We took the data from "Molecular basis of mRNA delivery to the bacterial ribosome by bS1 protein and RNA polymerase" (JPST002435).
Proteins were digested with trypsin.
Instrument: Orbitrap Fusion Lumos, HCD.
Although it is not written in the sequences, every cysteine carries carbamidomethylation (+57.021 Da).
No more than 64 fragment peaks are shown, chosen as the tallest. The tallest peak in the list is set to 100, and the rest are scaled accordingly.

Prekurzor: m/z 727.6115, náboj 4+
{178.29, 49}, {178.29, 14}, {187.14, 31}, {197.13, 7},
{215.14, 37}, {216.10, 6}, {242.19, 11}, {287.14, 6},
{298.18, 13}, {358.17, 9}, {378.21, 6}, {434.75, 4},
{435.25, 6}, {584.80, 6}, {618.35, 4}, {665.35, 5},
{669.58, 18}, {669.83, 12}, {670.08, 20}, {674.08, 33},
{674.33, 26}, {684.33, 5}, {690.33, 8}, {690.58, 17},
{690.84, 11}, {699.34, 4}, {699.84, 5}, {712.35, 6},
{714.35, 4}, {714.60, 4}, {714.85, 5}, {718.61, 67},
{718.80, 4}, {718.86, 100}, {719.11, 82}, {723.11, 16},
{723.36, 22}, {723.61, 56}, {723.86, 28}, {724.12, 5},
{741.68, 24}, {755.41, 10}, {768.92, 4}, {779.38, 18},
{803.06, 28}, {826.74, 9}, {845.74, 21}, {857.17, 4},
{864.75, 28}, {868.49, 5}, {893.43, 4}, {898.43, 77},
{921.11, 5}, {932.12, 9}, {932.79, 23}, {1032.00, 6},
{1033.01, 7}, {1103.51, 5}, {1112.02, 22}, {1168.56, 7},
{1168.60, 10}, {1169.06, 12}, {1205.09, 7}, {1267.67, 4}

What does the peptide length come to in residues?
26 residues.

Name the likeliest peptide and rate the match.
- LTTGGAAICEQCHQLVGQDLHQELTK, 99%

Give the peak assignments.
187.14 a2 | 197.13 b2-H2O | 215.14 b2 | 216.10 int TGG | 287.14 int TGGA | 298.18 b3-H2O | 378.21 y6^2 | 434.75 y7^2 | 584.80 y10^2 | 618.35 y5 | 674.08 y24^4 | 674.33 y24^4 13C | 699.34 y25^4 | 723.11 precursor-H2O^4 | 723.36 precursor-NH3^4 | 723.61 precursor-NH3^4 13C | 723.86 precursor-NH3^4 13C2 | 741.68 y18^3 | 755.41 y6 | 779.38 y19^3 | 803.06 y20^3 | 826.74 y21^3 | 845.74 y22^3 | 864.75 y23^3 | 868.49 y7 | 898.43 y24^3 | 921.11 b25^3 | 932.12 y25^3 | 1032.00 y17^2 | 1103.51 y18-NH3^2 | 1112.02 y18^2 | 1168.56 y19^2 | 1168.60 y10 | 1169.06 y19^2 13C | 1267.67 y11